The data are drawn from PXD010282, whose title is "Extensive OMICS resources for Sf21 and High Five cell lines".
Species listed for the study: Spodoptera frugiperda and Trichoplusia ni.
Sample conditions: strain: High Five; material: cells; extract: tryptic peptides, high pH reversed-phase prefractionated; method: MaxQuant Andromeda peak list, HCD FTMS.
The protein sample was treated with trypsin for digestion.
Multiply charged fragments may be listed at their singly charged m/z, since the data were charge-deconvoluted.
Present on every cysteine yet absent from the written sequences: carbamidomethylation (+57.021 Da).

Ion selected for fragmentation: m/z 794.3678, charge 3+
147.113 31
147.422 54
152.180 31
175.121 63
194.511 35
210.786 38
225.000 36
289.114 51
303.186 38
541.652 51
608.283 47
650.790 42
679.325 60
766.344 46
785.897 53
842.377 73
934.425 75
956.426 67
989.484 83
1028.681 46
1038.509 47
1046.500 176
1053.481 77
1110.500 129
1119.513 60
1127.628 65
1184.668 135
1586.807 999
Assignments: {"175.121": "y1 +R", "608.283": "y5", "679.325": "y6 +A", "842.377": "y7 +Y", "956.426": "y8 +N", "1053.481": "y9 +P", "1110.500": "y10 +G", "989.484": "y9-CH4SO", "1046.500": "y10-CH4SO"}
Rank 1: DGPVAQM[Oxidation]TVQDLGPNYANM[Oxidation]TAR (probable, 90%)
Modifications: oxidation on M7 and oxidation on M19
Calculated monoisotopic mass: 2380.0787 Da
Intensity explained: 29%
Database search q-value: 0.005
Protein: Uncharacterized protein LOC113498092 (LOC113498092, A0A7E5W1K9)
Precursor neutral mass: 2380.082 Da